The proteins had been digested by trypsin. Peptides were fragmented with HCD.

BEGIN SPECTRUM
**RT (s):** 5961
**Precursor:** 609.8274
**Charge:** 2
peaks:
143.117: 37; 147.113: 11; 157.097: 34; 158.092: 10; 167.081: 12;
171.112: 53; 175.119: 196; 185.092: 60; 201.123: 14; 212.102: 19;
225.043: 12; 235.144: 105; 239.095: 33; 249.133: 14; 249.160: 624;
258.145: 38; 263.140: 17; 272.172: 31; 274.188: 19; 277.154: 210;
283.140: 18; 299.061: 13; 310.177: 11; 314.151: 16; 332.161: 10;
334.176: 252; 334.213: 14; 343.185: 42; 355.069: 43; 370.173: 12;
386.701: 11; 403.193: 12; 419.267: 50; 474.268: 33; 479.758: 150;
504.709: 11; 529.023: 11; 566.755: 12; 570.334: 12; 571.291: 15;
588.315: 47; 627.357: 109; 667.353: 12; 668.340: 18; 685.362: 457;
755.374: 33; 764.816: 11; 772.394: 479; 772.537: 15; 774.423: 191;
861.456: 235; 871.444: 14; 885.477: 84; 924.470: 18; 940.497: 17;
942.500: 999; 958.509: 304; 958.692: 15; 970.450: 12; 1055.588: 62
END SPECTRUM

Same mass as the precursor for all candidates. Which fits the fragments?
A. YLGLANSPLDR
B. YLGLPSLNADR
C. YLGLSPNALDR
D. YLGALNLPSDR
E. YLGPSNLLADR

Chosen: C (YLGLSPNALDR). b and y ions that find a matching peak: 8 for A, 9 for B, 12 for C, 6 for D and 7 for E.

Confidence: 99%
Assignments: y9 (942.500), a2 (249.160), y7 (772.394), y6 (685.362), b3 (334.176), b2 (277.154), y1 (175.119), y8 (885.477), y10 (1055.588), internal-SP (185.092), internal-LG (171.112), y5 (588.315), y6^2+ (343.185), internal-GLS (258.145), internal-LG-CO (143.117), internal-SP-CO (157.097), y4 (474.268), y7-NH3 (755.374), internal-PN (212.102), y6-NH3 (668.340), internal-PNA (283.140), internal-LS (201.123), internal-SP-H2O (167.081), internal-SPNA (370.173), y6-H2O (667.353), y7^2+ (386.701), y1-NH3 (158.092)
Likely also present: VYPSFGNLAPR, charge 2, m/z 610.83; its peaks: b2 (263.140), y2 (272.172), y5 (570.334), y6 (627.357), y7 (774.423), y8 (861.456), y9 (958.509)